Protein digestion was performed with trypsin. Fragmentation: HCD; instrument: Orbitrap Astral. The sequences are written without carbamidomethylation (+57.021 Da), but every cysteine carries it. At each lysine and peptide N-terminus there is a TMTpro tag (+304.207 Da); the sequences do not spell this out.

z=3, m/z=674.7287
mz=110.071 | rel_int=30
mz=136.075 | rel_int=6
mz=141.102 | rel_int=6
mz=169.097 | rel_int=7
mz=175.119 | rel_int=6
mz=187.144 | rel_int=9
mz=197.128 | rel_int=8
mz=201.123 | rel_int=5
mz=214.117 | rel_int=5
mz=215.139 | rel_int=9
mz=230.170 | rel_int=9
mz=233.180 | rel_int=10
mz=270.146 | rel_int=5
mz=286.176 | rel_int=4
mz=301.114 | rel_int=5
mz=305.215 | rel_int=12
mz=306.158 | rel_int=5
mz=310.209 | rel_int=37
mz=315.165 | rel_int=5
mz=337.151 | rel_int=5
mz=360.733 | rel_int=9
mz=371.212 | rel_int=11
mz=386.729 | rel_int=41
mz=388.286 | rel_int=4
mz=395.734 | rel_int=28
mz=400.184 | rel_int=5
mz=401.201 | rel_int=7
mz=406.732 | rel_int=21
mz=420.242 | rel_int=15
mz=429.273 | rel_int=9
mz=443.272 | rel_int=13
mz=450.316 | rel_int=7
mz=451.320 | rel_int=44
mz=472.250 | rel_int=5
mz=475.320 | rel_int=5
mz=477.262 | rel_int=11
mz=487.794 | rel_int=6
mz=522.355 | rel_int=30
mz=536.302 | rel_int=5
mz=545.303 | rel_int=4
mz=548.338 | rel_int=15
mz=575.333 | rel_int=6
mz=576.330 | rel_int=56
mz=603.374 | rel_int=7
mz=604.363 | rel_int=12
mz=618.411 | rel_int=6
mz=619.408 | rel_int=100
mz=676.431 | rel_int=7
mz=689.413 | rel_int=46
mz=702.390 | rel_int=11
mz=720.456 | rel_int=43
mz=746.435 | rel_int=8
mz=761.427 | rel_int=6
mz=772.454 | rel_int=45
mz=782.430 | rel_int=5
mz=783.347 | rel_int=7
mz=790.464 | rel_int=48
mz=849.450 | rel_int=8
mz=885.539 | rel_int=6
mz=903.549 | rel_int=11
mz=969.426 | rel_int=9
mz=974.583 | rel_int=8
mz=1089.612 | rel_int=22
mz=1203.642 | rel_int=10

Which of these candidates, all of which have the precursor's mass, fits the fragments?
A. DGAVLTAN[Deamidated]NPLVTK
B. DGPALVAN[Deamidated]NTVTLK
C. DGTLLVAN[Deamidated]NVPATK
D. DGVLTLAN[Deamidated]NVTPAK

D, sequence DGVLTLAN[Deamidated]NVTPAK. A count of matched b and y ions gives 3 for A, 4 for B, 9 for C and 15 for D.

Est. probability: 95%
Fragment matches: 451.320 y1 | 522.355 y2 | 619.408 y3 | 310.209 y3 2+ | 720.456 y4 | 360.733 y4 2+ | 420.242 b1 | 477.262 b2 | 576.330 b3 | 689.413 b4 | 790.464 b5 | 903.549 b6 | 974.583 b7 | 1089.612 b8 | 1203.642 b9 | 772.454 b5-H2O | 885.539 b6-H2O | 548.338 a3 | 141.102 int. PA-CO | 169.097 int. PA | 187.144 int. LT-CO | 197.128 int. LT-H2O | 201.123 int. VT | 214.117 int. NV | 215.139 int. LT | 270.146 int. TPA | 286.176 int. TLA | 301.114 int. AN[Deamidated]N | 315.165 int. NVT | 400.184 int. AN[Deamidated]NV | 401.201 int. TLAN[Deamidated] | 305.215 tag ion